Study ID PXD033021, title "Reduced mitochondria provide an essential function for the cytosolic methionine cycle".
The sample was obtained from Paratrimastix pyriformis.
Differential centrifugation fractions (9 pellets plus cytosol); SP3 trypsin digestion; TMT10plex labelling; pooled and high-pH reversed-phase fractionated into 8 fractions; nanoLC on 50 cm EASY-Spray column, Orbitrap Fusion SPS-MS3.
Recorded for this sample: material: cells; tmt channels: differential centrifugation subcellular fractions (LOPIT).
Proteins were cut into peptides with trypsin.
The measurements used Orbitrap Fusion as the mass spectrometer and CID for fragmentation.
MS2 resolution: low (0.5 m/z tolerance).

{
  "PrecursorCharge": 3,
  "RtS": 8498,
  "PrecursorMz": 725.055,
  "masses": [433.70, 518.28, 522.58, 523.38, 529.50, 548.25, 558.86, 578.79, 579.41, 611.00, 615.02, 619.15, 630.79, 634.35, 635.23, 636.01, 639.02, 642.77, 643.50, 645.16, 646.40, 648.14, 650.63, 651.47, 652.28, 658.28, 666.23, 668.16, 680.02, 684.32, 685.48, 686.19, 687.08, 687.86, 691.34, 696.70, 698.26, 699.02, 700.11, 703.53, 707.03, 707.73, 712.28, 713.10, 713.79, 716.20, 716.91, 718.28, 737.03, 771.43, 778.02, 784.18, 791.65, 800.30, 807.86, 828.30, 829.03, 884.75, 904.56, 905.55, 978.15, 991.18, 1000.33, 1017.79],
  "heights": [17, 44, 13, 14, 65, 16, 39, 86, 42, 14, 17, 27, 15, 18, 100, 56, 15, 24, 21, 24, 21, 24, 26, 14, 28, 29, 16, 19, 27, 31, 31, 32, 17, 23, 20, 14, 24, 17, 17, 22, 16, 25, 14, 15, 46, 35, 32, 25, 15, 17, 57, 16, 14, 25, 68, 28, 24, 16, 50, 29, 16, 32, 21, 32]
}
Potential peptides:
1. [TMT6plex]-DNNLQDAGVIWVTETLR, probability 0.99
PTMs: a TMT 6/10/11-plex tag on the N-terminus
Theoretical neutral mass: 2172.1378 Da
Explained intensity: 37%
Bond coverage: 7 of 16
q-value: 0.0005
Taxon: Paratrimastix pyriformis
Observed mass: 2172.143 Da
Peaks accounted for:
518.28,y4
529.50,b8 2+
558.86,y9 2+
578.79,b9 2+
619.15,y5
635.23,b10 2+
686.19,b4
687.08,b4 isotope
718.28,y6
778.02,b12 2+
904.56,y7
905.55,y7 isotope
991.18,b16-H2O 2+
1000.33,b16 2+ or b7
1017.79,y8